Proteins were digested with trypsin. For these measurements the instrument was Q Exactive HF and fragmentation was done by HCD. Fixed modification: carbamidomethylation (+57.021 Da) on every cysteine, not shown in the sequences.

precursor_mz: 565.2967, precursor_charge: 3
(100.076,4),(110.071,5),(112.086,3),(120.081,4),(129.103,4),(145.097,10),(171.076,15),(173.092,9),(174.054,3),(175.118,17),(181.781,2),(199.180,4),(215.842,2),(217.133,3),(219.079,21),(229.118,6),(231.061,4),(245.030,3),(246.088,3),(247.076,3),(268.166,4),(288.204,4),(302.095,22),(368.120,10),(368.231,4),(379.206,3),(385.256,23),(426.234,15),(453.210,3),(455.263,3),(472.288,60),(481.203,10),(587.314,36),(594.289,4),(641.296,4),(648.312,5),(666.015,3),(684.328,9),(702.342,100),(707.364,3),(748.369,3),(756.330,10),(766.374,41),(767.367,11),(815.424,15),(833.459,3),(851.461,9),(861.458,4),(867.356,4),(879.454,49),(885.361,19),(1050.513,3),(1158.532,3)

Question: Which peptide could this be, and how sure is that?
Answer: ATLIHDDIIDDSPLR, probability 99%

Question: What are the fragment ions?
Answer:
702.342	y6
472.288	y4
879.454	b8
766.374	b7
587.314	y5
385.256	y3
175.118	y1
815.424	y7
481.203	int. IHDD
368.120	int. HDD
145.097	a2
851.461	a8
173.092	b2
684.328	y6-H2O
229.118	int. DI
110.071	Imm-H
648.312	y11 2+
268.166	b3-H2O
231.061	int. DD
288.204	y2
368.231	y3-NH3
748.369	b7-H2O
455.263	y4-NH3
112.086	Imm-R-NH3

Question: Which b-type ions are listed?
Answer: b2, b7 and b8.

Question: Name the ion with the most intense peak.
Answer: You are looking at y6 at m/z 702.342, which corresponds to the last 6 residues (DDSPLR), charge 1+.